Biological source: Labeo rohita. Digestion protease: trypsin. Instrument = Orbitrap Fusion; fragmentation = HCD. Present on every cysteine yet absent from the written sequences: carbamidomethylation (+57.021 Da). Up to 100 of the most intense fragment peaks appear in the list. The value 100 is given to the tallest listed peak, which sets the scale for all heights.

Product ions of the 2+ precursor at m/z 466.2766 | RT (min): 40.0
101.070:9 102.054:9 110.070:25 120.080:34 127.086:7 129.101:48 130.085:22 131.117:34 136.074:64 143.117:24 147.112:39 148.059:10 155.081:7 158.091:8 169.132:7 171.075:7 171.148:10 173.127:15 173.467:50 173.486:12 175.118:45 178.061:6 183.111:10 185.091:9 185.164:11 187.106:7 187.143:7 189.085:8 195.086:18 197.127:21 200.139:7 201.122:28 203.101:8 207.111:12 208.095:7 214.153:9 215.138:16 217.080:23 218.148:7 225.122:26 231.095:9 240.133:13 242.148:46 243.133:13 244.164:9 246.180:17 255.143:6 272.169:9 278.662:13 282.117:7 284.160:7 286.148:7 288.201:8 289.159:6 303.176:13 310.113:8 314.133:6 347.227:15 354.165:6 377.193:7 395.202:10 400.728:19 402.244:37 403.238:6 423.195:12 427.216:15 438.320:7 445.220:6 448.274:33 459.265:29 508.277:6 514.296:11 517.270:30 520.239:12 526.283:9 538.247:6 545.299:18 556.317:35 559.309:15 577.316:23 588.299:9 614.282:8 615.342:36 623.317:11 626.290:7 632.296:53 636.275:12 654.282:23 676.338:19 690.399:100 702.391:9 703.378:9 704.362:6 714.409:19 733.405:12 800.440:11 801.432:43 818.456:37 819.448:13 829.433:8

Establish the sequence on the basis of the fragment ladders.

Given a precursor m/z of 466.2766 and a charge of 2+, the neutral mass equals 930.539 Da.

For the y series, read from the C-terminus and start from water plus a proton (19.018):
y1 147.112: +128.094 = K
y2 246.180: +99.068 = V
y3 347.227: +101.047 = T
y4 448.274: +101.047 = T
y5 577.316: +129.042 = E
y6 690.399: +113.083 = L/I
y7 818.456: +128.057 = Q
MH+ exceeds the last y ion by 113.09, corresponding to L/I

The spectrum is assigned to IQLETTVK, calculated mass 930.539 Da. The ladders do not distinguish L from I.

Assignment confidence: 99%
Fragment annotation: 101.07 immonium Q | 102.05 immonium E | 129.10 y1-H2O | 130.09 y1-NH3 | 147.11 y1 | 214.15 a2 | 225.12 b2-NH3 | 242.15 b2 | 246.18 y2 | 289.16 y5++ | 347.23 y3 | 400.73 y7-H2O++ | 448.27 y4 | 559.31 y5-H2O | 577.32 y5 | 690.40 y6 | 800.44 y7-H2O | 801.43 y7-NH3 | 818.46 y7